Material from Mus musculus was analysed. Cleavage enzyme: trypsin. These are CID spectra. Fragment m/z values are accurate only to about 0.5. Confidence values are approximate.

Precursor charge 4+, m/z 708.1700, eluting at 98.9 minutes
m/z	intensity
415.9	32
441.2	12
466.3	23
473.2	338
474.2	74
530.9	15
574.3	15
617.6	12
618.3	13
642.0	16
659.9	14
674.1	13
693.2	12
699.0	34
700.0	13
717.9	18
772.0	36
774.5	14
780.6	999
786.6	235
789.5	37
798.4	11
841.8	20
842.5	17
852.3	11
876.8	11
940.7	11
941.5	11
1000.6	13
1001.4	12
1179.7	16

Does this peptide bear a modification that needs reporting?
Yes. What should be reported: a TMT 6/10/11-plex tag on the N-terminus, a TMT 6/10/11-plex tag on K18 and a TMT 6/10/11-plex tag on K20.

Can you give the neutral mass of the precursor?
Subtract 1.00728 from the m/z and multiply the result by 4: 2828.651 Da.

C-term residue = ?
Lysine [K].

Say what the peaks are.
415.9 -> y3 2+ | 466.3 -> y4 2+ | 473.2 -> y2 | 474.2 -> y2 isotope | 786.6 -> b18 3+ | 789.5 -> b13-H2O 2+

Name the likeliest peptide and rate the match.
[TMT6plex]-IVELPAPADFLSLSSETK[TMT6plex]PK[TMT6plex] - 0.99

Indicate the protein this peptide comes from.
Enhancer of mRNA-decapping protein 4 (Edc4, G5E896), residues 572 to 591.

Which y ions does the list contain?
y2, y3 and y4.

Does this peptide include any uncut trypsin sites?
No site was missed.